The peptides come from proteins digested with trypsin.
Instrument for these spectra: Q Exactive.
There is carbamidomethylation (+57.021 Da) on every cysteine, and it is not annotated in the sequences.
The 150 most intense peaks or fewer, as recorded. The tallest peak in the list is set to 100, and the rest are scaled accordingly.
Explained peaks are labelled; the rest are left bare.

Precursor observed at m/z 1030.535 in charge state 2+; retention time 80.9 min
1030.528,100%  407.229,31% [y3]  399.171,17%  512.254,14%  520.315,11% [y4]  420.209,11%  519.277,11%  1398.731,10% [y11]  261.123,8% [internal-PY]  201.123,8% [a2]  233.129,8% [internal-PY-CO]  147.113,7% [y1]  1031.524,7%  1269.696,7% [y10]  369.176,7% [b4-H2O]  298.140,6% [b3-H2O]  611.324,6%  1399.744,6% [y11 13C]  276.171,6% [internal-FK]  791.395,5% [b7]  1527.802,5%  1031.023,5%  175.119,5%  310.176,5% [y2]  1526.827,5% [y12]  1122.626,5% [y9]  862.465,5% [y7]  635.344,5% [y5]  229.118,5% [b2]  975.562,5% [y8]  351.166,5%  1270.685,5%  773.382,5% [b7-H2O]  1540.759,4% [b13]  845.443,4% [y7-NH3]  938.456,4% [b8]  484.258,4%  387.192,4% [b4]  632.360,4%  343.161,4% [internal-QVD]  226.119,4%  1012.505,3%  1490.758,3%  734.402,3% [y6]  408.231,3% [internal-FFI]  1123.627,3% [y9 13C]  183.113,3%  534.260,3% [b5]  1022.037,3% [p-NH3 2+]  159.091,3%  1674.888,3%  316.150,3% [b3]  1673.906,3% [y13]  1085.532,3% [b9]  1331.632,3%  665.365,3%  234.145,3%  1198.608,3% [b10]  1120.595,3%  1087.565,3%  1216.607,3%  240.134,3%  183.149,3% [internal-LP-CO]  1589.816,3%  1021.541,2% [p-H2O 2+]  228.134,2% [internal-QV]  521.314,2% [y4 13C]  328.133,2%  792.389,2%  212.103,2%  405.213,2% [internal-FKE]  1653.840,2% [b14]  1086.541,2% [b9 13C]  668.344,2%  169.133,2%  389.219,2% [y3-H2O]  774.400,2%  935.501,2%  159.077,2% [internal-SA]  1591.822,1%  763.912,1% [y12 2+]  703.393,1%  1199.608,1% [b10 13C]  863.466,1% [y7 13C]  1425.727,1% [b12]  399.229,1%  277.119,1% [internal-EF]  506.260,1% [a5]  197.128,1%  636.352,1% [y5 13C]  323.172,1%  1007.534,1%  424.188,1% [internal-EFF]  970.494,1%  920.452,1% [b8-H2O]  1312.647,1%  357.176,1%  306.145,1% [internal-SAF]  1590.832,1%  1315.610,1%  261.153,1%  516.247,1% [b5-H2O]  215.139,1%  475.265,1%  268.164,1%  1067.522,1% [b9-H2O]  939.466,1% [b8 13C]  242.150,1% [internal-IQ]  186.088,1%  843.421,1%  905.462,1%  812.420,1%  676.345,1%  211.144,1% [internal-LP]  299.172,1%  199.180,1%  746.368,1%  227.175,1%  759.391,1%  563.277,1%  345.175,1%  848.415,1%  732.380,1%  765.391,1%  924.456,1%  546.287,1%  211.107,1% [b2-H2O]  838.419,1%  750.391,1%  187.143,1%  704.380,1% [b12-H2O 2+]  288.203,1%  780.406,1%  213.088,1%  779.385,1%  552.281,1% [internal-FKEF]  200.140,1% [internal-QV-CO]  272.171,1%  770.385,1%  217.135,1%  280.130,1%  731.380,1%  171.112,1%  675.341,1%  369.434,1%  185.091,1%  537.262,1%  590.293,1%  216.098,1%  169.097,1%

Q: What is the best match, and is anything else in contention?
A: EVSAFKEFFIQVDLPYK, very likely

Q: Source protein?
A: Uncharacterized protein (DPMN_187128, A0A9D4DMR7), residues 40 to 56; number of other genes with the same peptide: 2.

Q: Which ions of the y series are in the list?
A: y1, y2, y3, y4, y5, y6, y7, y8, y9, y10, y11, y12 and y13.